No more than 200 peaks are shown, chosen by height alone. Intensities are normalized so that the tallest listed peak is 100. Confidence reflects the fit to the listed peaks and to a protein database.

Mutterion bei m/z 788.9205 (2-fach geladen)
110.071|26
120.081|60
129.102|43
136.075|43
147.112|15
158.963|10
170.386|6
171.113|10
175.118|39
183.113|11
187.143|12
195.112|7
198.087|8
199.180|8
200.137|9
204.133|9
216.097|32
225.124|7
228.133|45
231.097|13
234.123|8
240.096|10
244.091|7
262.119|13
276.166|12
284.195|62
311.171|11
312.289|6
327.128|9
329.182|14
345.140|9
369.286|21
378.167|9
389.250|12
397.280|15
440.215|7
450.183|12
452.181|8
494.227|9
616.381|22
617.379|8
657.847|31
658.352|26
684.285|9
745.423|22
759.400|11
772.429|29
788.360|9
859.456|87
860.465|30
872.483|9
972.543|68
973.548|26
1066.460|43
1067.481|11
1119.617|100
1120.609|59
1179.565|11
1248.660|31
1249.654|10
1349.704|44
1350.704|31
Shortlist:
1) INTEFLNENLITR	0.99
Elemental formula: C69H113N19O23 | Calculated monoisotopic mass: 1575.8257 Da | Explained intensity: 55% | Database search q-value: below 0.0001 | Precursor neutral mass: 1575.826 Da
Peaks accounted for:
  120.081 imm F
  175.118 y(1)
  198.087 int. NT-H2O
  200.137 a(2)
  216.097 int. NT
  228.133 b(2)
  231.097 int. TE
  244.091 int. NE
  276.166 y(2)
  311.171 b(3)-H2O
  327.128 int. NTE-H2O
  329.182 b(3)
  345.140 int. NTE
  378.167 int. TEF
  389.250 y(3)
  440.215 b(4)-H2O
  616.381 y(5)
  617.379 y(5) isotope
  745.423 y(6)
  859.456 y(7)
  860.465 y(7) isotope
  972.543 y(8)
  973.548 y(8) isotope
  1119.617 y(9)
  1248.660 y(10)
  1249.654 y(10) isotope
  1349.704 y(11)
  1350.704 y(11) isotope

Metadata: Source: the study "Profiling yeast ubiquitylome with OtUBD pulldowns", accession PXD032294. Organism of origin: Saccharomyces cerevisiae. Conditions of this sample: material: whole cell lysate, affinity pulldown eluate; medium: YPD; time: mid-exponential phase. Digest: trypsin. Acquired on Q Exactive.